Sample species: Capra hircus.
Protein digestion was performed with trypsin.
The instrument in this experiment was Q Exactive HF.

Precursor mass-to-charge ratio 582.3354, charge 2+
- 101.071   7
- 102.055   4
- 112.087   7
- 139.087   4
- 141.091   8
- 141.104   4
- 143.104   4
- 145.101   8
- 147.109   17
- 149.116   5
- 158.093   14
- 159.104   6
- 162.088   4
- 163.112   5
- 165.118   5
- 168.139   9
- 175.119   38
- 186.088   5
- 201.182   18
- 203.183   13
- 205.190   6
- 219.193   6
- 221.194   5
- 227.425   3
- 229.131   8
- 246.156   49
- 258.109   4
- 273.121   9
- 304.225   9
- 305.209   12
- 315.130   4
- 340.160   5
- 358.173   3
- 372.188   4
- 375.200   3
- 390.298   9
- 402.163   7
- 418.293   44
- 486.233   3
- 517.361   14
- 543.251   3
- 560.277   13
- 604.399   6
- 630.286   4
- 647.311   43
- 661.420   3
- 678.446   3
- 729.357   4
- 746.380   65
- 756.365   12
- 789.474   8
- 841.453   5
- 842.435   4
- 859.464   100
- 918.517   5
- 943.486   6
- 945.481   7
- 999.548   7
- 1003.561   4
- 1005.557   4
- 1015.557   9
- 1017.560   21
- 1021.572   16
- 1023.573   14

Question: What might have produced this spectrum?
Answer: (itraq8)-IVSGQEAR (99%)

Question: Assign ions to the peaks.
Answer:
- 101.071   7 [immonium Q]
- 102.055   4 [immonium E]
- 112.087   7 [immonium R-NH3]
- 139.087   4 [?]
- 141.091   8 [?]
- 141.104   4 [?]
- 143.104   4 [?]
- 145.101   8 [?]
- 147.109   17 [?]
- 149.116   5 [?]
- 158.093   14 [y1-NH3]
- 159.104   6 [?]
- 162.088   4 [?]
- 163.112   5 [?]
- 165.118   5 [?]
- 168.139   9 [?]
- 175.119   38 [y1]
- 186.088   5 [internal GQ]
- 201.182   18 [?]
- 203.183   13 [?]
- 205.190   6 [?]
- 219.193   6 [?]
- 221.194   5 [?]
- 227.425   3 [?]
- 229.131   8 [y2-NH3]
- 246.156   49 [y2]
- 258.109   4 [internal QE]
- 273.121   9 [internal SGQ]
- 304.225   9 [?]
- 305.209   12 [?]
- 315.130   4 [internal GQE]
- 340.160   5 [?]
- 358.173   3 [y3-NH3]
- 372.188   4 [internal VSGQ]
- 375.200   3 [y3]
- 390.298   9 [a1]
- 402.163   7 [internal SGQE]
- 418.293   44 [b1]
- 486.233   3 [y4-NH3]
- 517.361   14 [b2]
- 543.251   3 [y5-NH3]
- 560.277   13 [y5]
- 604.399   6 [b3]
- 630.286   4 [y6-NH3]
- 647.311   43 [y6]
- 661.420   3 [b4]
- 678.446   3 [?]
- 729.357   4 [y7-NH3]
- 746.380   65 [y7]
- 756.365   12 [?]
- 789.474   8 [b5]
- 841.453   5 [?]
- 842.435   4 [?]
- 859.464   100 [?]
- 918.517   5 [b6]
- 943.486   6 [?]
- 945.481   7 [?]
- 999.548   7 [?]
- 1003.561   4 [?]
- 1005.557   4 [?]
- 1015.557   9 [?]
- 1017.560   21 [?]
- 1021.572   16 [?]
- 1023.573   14 [?]

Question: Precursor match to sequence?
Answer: The calculated value is m/z 582.3379, and the resulting error is -4.3 ppm.

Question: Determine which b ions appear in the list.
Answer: b1, b2, b3, b4, b5 and b6.

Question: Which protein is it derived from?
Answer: Vitamin K-dependent protein C (A0A8C2RNJ6), residues 215 to 222 (other genes whose proteins hold it: 1).

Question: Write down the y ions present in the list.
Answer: y1, y2, y3, y5, y6 and y7.